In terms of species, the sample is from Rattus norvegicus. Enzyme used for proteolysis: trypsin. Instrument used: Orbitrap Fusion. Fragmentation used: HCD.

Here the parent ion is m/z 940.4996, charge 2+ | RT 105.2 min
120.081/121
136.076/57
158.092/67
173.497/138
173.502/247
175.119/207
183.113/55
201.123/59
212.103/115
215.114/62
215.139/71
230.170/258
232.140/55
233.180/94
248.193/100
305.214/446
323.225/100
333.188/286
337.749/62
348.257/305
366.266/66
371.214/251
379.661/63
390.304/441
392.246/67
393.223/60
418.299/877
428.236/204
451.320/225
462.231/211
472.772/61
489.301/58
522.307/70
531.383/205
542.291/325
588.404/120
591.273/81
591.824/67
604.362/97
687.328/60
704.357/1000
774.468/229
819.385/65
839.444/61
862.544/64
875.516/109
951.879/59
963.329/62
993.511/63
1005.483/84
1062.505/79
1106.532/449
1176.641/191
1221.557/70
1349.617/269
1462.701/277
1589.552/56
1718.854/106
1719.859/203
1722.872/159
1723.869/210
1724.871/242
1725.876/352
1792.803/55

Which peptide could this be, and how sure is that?
[TMTpro]-ILGADTSVDLEETGR
Confidence: 99%

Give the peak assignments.
y1-NH3 (158.092), y1 (175.119), y2-NH3 (215.114), y2 (232.140), intact tag (305.214), y3 (333.188), a1 (390.304), b1 (418.299), y4 (462.231), b2 (531.383), b3 (588.404), y5 (591.273), y6-NH3 (687.328), y6 (704.357), b5 (774.468), y7 (819.385), b6 (875.516), y9 (1005.483), y10 (1106.532), b9 (1176.641), y11 (1221.557), y13 (1349.617), y14 (1462.701)